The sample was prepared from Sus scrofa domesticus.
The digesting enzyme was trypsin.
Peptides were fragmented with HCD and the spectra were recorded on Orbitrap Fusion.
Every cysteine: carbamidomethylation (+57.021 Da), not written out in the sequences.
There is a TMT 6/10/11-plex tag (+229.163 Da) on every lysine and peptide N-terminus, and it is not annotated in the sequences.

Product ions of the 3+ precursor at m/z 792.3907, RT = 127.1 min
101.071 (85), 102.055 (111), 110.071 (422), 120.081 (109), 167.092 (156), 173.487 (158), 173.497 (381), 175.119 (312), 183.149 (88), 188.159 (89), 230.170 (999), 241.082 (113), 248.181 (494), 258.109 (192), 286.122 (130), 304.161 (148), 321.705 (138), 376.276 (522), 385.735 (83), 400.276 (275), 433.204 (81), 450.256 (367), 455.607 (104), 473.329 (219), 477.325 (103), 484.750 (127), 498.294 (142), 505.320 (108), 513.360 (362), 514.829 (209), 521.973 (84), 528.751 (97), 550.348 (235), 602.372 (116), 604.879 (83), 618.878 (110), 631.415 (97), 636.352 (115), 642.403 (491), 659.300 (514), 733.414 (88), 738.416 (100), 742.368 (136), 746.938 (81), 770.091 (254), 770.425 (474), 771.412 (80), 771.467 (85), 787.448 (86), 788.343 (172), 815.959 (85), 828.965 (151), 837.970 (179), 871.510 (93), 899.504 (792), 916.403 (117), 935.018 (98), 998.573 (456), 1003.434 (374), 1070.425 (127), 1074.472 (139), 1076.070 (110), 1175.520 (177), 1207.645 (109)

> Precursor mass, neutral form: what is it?
With 1.00728 as the proton mass, (m/z − 1.00728) × 3 = 2374.150 Da.

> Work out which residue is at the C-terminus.
The residue is arginine (R).

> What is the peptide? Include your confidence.
AVLEQEVMATASQEPEEER
Estimated confidence: 0.99

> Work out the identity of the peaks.
* 101.07 = immonium Q
* 102.06 = immonium E
* 175.12 = y1
* 230.17 = intact tag
* 304.16 = y2
* 400.28 = b2
* 433.20 = y3
* 513.36 = b3
* 642.40 = b4
* 659.30 = y5
* 788.34 = y6
* 871.51 = a6
* 899.50 = b6
* 916.40 = y7
* 998.57 = b7
* 1003.43 = y8
* 1074.47 = y9
* 1175.52 = y10

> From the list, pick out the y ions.
y1, y2, y3, y5, y6, y7, y8, y9 and y10.

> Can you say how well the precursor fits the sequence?
The calculated m/z equals 792.3914; accordingly, the error equals -0.9 ppm.

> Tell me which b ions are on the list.
b2, b3, b4, b6 and b7.

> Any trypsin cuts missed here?
No missed sites.